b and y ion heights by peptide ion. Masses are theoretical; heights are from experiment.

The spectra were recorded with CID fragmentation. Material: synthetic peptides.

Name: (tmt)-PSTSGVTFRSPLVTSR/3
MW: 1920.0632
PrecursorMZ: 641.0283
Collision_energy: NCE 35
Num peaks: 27
262.151 2 y2
363.199 8 y3
380.222 2 y7 2+
414.255 8 b2
458.272 5 y8 2+
462.267 12 y4
515.303 10 b3
531.806 8 y9 2+
575.351 12 y5
581.825 67 b9 2+
602.335 18 b4
625.341 60 b10 2+
659.356 40 b5
660.375 20 y12 2+
672.404 65 y6
673.867 32 b11 2+
703.891 18 y13 2+
730.409 98 b12 2+
754.415 18 y14 2+
758.425 48 b6
759.436 88 y7
779.943 100 b13 2+
797.931 25 y15 2+
830.467 40 b14 2+
859.472 50 b7
873.983 58 b15 2+
1006.541 8 b8

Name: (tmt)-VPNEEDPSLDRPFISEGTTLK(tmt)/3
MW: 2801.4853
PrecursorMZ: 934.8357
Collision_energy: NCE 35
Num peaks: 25
329.239 8 b1
376.276 4 y1
489.360 1 y2
590.407 1 y3
669.377 2 b4
739.432 30 y11 2+
741.375 2 b11 2+
748.477 6 y5
796.946 1 y12 2+
798.419 3 b5
877.519 2 y6
897.004 1 y14 2+
913.446 59 b6
919.978 3 b14 2+
945.530 100 y15 2+
964.551 3 y7
1003.044 5 y16 2+
1028.015 4 b16 2+
1067.565 2 y17 2+
1077.635 1 y8
1097.531 1 b8
1237.634 58 y20 2+
1321.756 6 y10
1325.642 9 b10
1477.858 1 y11

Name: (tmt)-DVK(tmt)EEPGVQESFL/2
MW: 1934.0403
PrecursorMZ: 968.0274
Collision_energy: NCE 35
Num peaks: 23
345.197 10 b1
444.266 2 b2
578.834 2 b6 2+
607.345 15 b7 2+
623.304 3 y5
656.879 30 b8 2+
720.909 59 b9 2+
785.430 100 b10 2+
801.523 11 b3
828.946 96 b11 2+
876.446 50 y8
902.480 50 b12 2+
930.566 31 b4
1005.489 3 y9
1059.609 87 b5
1134.531 1 y10
1156.661 2 b6
1213.683 8 b7
1312.751 33 b8
1440.810 6 b9
1491.789 5 y11
1569.852 2 b10
1590.858 10 y12

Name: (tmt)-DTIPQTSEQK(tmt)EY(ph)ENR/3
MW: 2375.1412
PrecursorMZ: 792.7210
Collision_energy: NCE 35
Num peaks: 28
289.162 19 y2
345.197 24 b1
418.204 12 y3
446.245 38 b2
559.329 81 b3
574.271 9 y6 2+
638.300 4 y7 2+
656.382 3 b4
661.234 23 y4
702.822 2 y8 2+
746.338 13 y9 2+
784.440 9 b5
793.943 3 b10 2+
796.861 2 y10 2+
858.464 48 b11 2+
860.891 21 y11 2+
885.488 7 b6
909.417 100 y12 2+
965.959 10 y13 2+
972.520 6 b7
979.979 11 b12 2+
1016.483 33 y14 2+
1044.501 52 b13 2+
1101.562 63 b8
1147.535 3 y6
1229.621 5 b9
1491.668 1 y9
1817.827 1 y12